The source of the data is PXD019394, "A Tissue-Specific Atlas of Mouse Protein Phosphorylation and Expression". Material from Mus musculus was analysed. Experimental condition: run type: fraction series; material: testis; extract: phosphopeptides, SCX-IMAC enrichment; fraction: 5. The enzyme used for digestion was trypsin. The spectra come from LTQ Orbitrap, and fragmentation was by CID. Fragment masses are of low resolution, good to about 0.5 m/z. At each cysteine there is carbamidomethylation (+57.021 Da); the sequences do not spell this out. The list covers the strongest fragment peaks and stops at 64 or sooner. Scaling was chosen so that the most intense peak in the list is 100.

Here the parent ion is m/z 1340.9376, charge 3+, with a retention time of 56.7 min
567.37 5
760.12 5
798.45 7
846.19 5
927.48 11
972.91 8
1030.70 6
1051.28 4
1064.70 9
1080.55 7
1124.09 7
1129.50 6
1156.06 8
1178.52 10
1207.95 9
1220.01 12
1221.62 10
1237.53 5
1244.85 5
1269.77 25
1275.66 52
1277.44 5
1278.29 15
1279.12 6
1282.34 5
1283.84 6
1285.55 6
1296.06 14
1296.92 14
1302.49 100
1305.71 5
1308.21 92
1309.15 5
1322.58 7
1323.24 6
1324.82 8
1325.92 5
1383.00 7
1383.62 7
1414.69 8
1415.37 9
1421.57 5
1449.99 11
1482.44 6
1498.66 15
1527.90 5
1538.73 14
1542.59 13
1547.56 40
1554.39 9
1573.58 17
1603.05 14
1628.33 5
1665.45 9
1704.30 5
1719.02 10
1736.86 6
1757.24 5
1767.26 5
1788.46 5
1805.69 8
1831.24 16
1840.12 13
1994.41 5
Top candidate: DGEGPDNLEPACPLSLPLQGNHTAADMYLS[Phospho]PLRS[Phospho]PK
Confidence in the match: 80%
Could also be: DGEGPDNLEPACPLSLPLQGNHT[Phospho]AADMYLSPLRS[Phospho]PK (prob. 5%)
Taxon: Mus musculus
Precursor neutral mass: 4019.791 Da
Annotated peaks (best match):
567.37 5 y4
760.12 5 ?
798.45 7 b8
846.19 5 ?
927.48 11 b9
972.91 8 ?
1030.70 6 ?
1051.28 4 ?
1064.70 9 y18-H2O^2
1080.55 7 ?
1124.09 7 ?
1129.50 6 y20-H3PO4^2
1156.06 8 ?
1178.52 10 y20^2
1207.95 9 ?
1220.01 12 ?
1221.62 10 y32^3
1237.53 5 b12-H2O
1244.85 5 ?
1269.77 25 ?
1275.66 52 ?
1277.44 5 ?
1278.29 15 b25^2
1279.12 6 ?
1282.34 5 ?
1283.84 6 y34^3
1285.55 6 ?
1296.06 14 ?
1296.92 14 y35-H2O^3 or y35-NH3^3
1302.49 100 y35^3
1305.71 5 ?
1308.21 92 p-H3PO4^3
1309.15 5 ?
1322.58 7 ?
1323.24 6 ?
1324.82 8 ?
1325.92 5 ?
1383.00 7 ?
1383.62 7 y24^2
1414.69 8 y25-H3PO4^2
1415.37 9 ?
1421.57 5 ?
1449.99 11 ?
1482.44 6 ?
1498.66 15 ?
1527.90 5 ?
1538.73 14 y27-H2O^2
1542.59 13 ?
1547.56 40 y27^2
1554.39 9 ?
1573.58 17 b30-H3PO4^2
1603.05 14 ?
1628.33 5 ?
1665.45 9 ?
1704.30 5 ?
1719.02 10 b32-H2O^2
1736.86 6 ?
1757.24 5 b33-H3PO4^2
1767.26 5 ?
1788.46 5 ?
1805.69 8 b33^2
1831.24 16 ?
1840.12 13 ?
1994.41 5 ?